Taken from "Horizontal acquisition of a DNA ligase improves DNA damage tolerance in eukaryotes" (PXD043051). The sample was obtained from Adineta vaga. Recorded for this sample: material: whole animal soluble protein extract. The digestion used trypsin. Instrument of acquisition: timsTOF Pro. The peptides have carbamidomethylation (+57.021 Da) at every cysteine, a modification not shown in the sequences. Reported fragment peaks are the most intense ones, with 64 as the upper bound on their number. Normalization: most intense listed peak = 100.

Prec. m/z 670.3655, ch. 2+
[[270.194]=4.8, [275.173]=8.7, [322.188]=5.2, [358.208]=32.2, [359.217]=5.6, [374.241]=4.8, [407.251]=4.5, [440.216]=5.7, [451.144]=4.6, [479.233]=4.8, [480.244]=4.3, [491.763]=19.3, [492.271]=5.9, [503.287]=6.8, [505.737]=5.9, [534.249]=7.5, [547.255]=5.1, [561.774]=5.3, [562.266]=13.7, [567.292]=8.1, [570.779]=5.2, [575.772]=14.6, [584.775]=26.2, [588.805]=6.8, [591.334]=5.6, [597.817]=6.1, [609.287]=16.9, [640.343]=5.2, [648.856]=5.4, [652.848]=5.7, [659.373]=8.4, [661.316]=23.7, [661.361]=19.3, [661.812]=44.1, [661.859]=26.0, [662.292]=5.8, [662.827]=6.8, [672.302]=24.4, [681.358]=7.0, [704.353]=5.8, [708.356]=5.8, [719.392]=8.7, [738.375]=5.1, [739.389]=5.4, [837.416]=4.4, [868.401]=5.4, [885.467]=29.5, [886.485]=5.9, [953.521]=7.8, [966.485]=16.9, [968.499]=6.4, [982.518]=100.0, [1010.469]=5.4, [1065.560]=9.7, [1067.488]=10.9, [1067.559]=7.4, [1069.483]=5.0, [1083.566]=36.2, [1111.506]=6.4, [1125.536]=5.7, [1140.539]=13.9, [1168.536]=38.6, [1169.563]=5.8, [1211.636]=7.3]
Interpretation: KQTPPEGVEVQK - 99%
PTMs: none
Formula: C58H98N16O20
Theoretical neutral mass: 1338.7143 Da
Error: +1.6 ppm
Matched intensity: 46%
Bonds covered: 9 of 11
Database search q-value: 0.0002
Cleavage: one end was not made by the enzyme
Residues whose order the peaks leave open: P5-E6, Q11-K12
Identified fragments:
  982.518 y9
  1083.566 y10
  358.208 b3
  885.467 y8
  661.859 precursor-NH3++
  491.763 y9++
  661.361 precursor-H2O++
  966.485 b9
  609.287 PPEGVE internal
  1065.560 b10
  275.173 y2
  659.373 y6
  1211.636 y11
  681.358 b6
  588.805 b11-NH3++
  503.287 y4
  738.375 b7
  374.241 y3
  480.244 PPEGV internal